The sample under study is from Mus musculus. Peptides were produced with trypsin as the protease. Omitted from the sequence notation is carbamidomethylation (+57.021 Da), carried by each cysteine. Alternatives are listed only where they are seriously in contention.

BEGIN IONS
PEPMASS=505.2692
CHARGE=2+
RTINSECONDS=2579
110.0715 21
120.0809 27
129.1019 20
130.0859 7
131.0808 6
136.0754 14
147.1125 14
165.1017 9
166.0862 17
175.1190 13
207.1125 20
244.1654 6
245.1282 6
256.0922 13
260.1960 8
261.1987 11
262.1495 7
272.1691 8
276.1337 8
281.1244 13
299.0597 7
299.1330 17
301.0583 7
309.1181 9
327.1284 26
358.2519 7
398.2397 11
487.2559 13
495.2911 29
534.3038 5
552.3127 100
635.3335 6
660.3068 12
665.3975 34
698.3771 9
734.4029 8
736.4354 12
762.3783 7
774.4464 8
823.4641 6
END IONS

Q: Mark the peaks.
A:
ion	m/z
y1	147.1125
y2	244.1654
y4	398.2397
y5	495.2911
y6	552.3127
y7	665.3975
y8	736.4354
y9	823.4641
y1-H2O	129.1019
y1-NH3	130.0859
b3-H2O	256.0922
b4-H2O	327.1284

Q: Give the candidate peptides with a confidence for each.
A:
1) EGSALGPPGPK (very strong)

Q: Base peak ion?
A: Ion: y6. m/z: 552.3127. Corresponds to the last 6 residues (GPPGPK), charge 1+.

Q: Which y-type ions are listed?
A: y1, y2, y4, y5, y6, y7, y8 and y9.

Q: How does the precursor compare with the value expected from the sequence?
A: Against the calculated m/z of 505.2693, the error is -0.2 ppm.